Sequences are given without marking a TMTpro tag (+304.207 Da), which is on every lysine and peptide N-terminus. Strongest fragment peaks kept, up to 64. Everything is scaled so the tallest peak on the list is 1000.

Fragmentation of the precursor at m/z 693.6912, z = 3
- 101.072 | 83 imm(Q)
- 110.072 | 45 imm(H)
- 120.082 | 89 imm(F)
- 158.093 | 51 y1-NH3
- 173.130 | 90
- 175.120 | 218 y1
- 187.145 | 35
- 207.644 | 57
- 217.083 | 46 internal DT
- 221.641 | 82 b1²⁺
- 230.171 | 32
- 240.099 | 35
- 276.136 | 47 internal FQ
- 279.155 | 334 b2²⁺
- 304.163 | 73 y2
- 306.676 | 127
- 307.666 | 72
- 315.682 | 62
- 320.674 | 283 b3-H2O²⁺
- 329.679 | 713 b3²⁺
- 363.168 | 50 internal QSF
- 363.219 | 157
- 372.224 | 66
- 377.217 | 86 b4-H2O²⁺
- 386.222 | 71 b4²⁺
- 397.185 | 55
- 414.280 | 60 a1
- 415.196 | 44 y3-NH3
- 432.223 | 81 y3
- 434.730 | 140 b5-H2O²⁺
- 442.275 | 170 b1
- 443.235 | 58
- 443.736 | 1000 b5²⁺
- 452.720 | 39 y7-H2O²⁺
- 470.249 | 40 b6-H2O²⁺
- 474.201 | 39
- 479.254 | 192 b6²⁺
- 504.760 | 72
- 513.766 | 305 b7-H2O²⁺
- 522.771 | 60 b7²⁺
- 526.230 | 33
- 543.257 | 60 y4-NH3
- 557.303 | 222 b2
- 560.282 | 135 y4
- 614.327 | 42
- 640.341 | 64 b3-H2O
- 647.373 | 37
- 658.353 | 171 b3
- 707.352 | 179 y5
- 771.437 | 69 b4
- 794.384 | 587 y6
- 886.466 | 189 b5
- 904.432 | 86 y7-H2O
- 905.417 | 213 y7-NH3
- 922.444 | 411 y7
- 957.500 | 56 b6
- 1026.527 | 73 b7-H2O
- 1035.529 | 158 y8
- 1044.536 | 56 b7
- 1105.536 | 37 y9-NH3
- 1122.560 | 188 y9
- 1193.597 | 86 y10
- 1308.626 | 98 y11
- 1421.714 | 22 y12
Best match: HDTLDASLQSFQQER
Estimated confidence: confident
PTMs: only the fixed ones
Chemical formula: C82[13C]7H140N24[15N]2O31
Theoretical neutral mass: 2078.0353 Da
Mass error: +7.9 ppm
Bond coverage: 14 of 14
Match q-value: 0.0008

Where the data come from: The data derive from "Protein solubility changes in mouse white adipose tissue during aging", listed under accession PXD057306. The sample was obtained from Mus musculus. Sample conditions: run type: fraction series; material: white adipose tissue; fraction: basic pH reverse phase fraction 26. Proteins were digested with trypsin. Fragmentation by HCD; spectra measured on Q Exactive HF.